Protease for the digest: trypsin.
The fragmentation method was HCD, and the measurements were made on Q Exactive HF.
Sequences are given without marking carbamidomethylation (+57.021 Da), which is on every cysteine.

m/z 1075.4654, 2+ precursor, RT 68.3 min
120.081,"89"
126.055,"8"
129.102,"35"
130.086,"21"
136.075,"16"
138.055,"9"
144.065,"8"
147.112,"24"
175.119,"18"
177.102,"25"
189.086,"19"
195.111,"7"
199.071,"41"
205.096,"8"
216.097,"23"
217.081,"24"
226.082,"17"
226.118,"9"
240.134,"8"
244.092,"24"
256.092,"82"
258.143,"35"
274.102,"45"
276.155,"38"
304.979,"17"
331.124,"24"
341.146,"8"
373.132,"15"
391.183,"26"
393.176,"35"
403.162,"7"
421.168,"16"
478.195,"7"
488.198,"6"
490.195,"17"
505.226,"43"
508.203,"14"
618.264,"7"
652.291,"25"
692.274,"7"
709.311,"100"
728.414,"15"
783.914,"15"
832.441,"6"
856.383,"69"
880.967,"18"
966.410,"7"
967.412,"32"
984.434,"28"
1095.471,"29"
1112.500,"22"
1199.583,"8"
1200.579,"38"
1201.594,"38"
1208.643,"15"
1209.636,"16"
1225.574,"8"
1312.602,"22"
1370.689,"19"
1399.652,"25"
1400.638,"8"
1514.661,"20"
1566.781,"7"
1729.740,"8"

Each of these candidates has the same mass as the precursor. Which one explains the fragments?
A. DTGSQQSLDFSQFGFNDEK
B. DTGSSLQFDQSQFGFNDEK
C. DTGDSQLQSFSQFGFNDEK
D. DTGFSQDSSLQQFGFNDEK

Selected: D, DTGFSQDSSLQQFGFNDEK. Matching b and y ions: 10 for A, 10 for B, 10 for C and 18 for D.

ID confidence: 99%
Marked peaks: y6 at 709.31, imm F at 120.08, b3-H2O at 256.09, y7 at 856.38, b3 at 274.10, y4 at 505.23, b2-H2O at 199.07, y2 at 276.16, y2-H2O at 258.14, y1-H2O at 129.10, a4 at 393.18, y8-NH3 at 967.41, y9-NH3 at 1095.47, y8 at 984.43, y3 at 391.18, y12 at 1399.65, int(GF-CO) at 177.10, y5 at 652.29, y1 at 147.11, b2 at 217.08, int(QD) at 244.09, int(SQD) at 331.12, int(SQ) at 216.10, y11 at 1312.60, y9 at 1112.50, y1-NH3 at 130.09, y13 at 1514.66, a2 at 189.09, b5-H2O at 490.20, b4 at 421.17, b5 at 508.20, int(GF) at 205.10, y10 at 1225.57, y15 at 1729.74, b6-H2O at 618.26, b4-H2O at 403.16, int(FSQD) at 478.20, y4-NH3 at 488.20